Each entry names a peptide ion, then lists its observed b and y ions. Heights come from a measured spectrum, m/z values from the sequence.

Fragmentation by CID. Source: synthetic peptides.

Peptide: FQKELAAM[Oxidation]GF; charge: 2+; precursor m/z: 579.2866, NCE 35
(166.09, 7) y_1 | (223.11, 7) y_2 |
(276.13, 27) b_2 | (323.68, 5) b_5^2+ |
(359.20, 4) b_6^2+ | (370.14, 32) y_3 |
(394.72, 4) b_7^2+ | (404.23, 7) b_3 |
(441.18, 30) y_4 | (468.24, 23) b_8^2+ |
(496.75, 100) b_9^2+ | (505.75, 38) y_9^2+ |
(512.22, 70) y_5 | (533.27, 25) b_4 |
(625.30, 11) y_6 | (646.36, 61) b_5 |
(717.39, 59) b_6 | (754.34, 16) y_7 |
(788.43, 32) b_7 | (882.44, 64) y_8 |
(935.47, 18) b_8 | (992.49, 30) b_9 |
(1010.50, 4) y_9

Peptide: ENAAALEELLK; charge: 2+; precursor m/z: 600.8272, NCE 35
(244.09, 6) b_2 | (260.20, 17) y_2 |
(315.13, 7) b_3 | (316.19, 1) y_5^2+ |
(372.73, 1) y_6^2+ | (373.28, 13) y_3 |
(386.17, 6) b_4 | (408.25, 1) y_7^2+ |
(443.77, 4) y_8^2+ | (457.20, 9) b_5 |
(479.28, 8) y_9^2+ | (502.32, 32) y_4 |
(536.31, 4) y_10^2+ | (570.29, 11) b_6 |
(631.37, 99) y_5 | (699.33, 4) b_7 |
(744.45, 100) y_6 | (815.49, 78) y_7 |
(828.37, 3) b_8 | (886.52, 26) y_8 |
(941.46, 8) b_9 | (957.56, 17) y_9 |
(1054.54, 11) b_10

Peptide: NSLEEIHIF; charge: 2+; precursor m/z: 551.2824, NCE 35
(166.09, 13) y_1 | (202.08, 23) b_2 |
(265.16, 3) y_4^2+ | (279.17, 11) y_2 |
(315.17, 41) b_3 | (394.20, 2) y_6^2+ |
(412.20, 6) b_7^2+ | (416.23, 53) y_3 |
(444.21, 18) b_4 | (450.74, 13) y_7^2+ |
(468.74, 28) b_8^2+ | (494.26, 15) y_8^2+ |
(529.31, 52) y_4 | (573.25, 10) b_5 |
(658.36, 42) y_5 | (686.34, 21) b_6 |
(787.40, 100) y_6 | (823.39, 12) b_7 |
(900.48, 60) y_7 | (936.48, 25) b_8 |
(987.51, 4) y_8